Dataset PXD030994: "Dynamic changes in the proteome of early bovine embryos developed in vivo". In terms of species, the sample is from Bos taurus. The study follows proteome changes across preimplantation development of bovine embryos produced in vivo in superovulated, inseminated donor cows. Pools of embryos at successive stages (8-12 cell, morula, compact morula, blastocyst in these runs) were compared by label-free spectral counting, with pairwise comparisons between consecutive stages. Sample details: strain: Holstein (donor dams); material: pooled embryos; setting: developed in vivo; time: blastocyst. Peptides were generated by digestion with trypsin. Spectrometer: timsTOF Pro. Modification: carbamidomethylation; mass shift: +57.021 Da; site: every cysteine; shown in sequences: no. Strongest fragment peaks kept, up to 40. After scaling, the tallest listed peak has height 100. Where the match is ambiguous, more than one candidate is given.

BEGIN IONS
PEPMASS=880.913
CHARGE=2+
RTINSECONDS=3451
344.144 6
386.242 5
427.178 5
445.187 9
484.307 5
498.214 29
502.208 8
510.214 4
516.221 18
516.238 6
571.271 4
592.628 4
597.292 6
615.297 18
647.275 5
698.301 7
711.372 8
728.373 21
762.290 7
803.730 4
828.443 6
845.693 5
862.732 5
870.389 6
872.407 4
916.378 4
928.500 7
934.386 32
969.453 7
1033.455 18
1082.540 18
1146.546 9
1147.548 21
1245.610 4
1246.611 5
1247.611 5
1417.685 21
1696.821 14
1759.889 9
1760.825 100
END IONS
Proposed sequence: DDITAVLVTADHSEM(ox)K (confidence 99%)
Monoisotopic mass: 1759.8298 Da
Bonds covered: 10 of 15
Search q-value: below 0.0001
Protein: Tyrosine-protein phosphatase non-receptor type 23 (PTPN23, E1BIU7)
Residues: 584-599
Labelled peaks: 344.14 b3 | 427.18 b4-H2O | 445.19 b4 | 498.21 b5-H2O | 510.21 y4 | 516.24 b5 | 597.29 b6-H2O | 615.30 b6 | 647.28 y5 | 728.37 b7 | 762.29 y6 | 870.39 y8-CH4SO | 872.41 precursor-NH3²⁺ | 916.38 y8-H2O | 928.50 b9 | 934.39 y8 | 969.45 y9-CH4SO | 1033.46 y9 | 1082.54 y10-CH4SO | 1146.55 y10 | 1245.61 y11 | 1246.61 y11 13C | 1247.61 y11 13C2 | 1417.69 y13 | 1760.83 precursor